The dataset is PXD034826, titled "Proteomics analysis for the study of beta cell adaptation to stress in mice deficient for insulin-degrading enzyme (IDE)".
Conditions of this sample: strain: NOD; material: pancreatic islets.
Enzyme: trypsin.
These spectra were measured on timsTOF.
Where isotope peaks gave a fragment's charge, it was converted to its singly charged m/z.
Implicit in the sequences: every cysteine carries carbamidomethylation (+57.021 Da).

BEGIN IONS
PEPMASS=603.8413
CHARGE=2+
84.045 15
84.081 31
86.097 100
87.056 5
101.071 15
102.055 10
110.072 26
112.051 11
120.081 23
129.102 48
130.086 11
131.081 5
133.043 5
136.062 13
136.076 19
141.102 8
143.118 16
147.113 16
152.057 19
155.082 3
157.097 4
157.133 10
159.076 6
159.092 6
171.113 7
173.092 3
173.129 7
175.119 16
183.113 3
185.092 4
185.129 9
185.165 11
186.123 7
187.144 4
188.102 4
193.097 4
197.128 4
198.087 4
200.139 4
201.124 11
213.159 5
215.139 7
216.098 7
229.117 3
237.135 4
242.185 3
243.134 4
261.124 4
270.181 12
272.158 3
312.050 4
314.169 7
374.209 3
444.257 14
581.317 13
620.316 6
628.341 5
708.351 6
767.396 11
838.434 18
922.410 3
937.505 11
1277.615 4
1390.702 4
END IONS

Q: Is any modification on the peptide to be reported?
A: No modification to report.

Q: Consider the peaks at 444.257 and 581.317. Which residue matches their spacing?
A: Gap 137.060: histidine (H), residue mass 137.059.

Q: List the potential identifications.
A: VGIVAWHPTAR (99%)

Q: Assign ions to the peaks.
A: 86.097 [Imm-L/I] | 129.102 [a2] | 110.072 [Imm-H] | 838.434 [y7] | 175.119 [y1] | 143.118 [int GI-28] | 444.257 [y4] | 581.317 [y5] | 270.181 [b3] | 937.505 [y8] | 767.396 [y6] | 185.165 [int IV-28] | 171.113 [int GI] | 159.092 [Imm-W] | 213.159 [int IV] | 157.097 [b2] | 173.092 [int TA] | 242.185 [a3] | 155.082 [int TA-18]